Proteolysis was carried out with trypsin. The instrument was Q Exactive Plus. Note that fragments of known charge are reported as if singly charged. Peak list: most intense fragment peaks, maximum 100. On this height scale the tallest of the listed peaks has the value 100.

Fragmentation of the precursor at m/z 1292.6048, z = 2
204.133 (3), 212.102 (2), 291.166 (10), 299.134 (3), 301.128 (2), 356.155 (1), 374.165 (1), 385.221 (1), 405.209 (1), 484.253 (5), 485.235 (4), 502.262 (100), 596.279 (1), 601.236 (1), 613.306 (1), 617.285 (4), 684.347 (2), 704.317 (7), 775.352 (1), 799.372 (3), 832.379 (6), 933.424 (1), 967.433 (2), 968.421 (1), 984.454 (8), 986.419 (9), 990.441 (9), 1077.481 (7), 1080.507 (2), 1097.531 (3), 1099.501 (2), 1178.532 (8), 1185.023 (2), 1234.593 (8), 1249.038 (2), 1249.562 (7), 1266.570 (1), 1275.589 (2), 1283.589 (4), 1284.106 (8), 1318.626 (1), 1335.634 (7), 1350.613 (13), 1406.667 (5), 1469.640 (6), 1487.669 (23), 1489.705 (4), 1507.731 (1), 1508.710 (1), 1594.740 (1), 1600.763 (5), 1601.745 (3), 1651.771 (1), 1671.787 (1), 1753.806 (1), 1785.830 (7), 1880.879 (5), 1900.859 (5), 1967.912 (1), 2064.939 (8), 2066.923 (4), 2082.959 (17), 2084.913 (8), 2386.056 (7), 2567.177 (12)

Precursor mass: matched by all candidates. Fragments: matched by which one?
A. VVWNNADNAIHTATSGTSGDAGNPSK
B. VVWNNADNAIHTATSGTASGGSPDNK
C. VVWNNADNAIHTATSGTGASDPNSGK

C, sequence VVWNNADNAIHTATSGTGASDPNSGK.

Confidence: 0.99
Marked peaks: [(204.133, "y2"), (212.102, "internal-PN"), (291.166, "y3"), (299.134, "internal-PNS"), (301.128, "internal-WN"), (356.155, "internal-PNSG"), (385.221, "b3"), (405.209, "y4"), (484.253, "y5-H2O"), (485.235, "y5-NH3"), (502.262, "y5"), (596.279, "b5-NH3"), (613.306, "b5"), (617.285, "y6"), (684.347, "b6"), (704.317, "y7"), (775.352, "y8"), (799.372, "b7"), (832.379, "y9"), (933.424, "y10"), (967.433, "b9-NH3"), (984.454, "b9"), (990.441, "y11"), (1077.481, "y12"), (1080.507, "b10-NH3"), (1097.531, "b10"), (1178.532, "y13"), (1185.023, "y24-NH3++"), (1234.593, "b11"), (1249.562, "y14"), (1283.589, "parent-H2O++"), (1284.106, "parent-NH3++"), (1318.626, "b12-NH3"), (1335.634, "b12"), (1350.613, "y15"), (1406.667, "b13"), (1469.640, "y16-H2O"), (1487.669, "y16"), (1489.705, "b14-H2O"), (1507.731, "b14"), (1594.740, "b15"), (1600.763, "y17"), (1651.771, "b16"), (1671.787, "y18"), (1785.830, "y19"), (1880.879, "b19"), (1900.859, "y20"), (1967.912, "b20"), (2064.939, "b21-H2O"), (2082.959, "b21"), (2386.056, "y24")]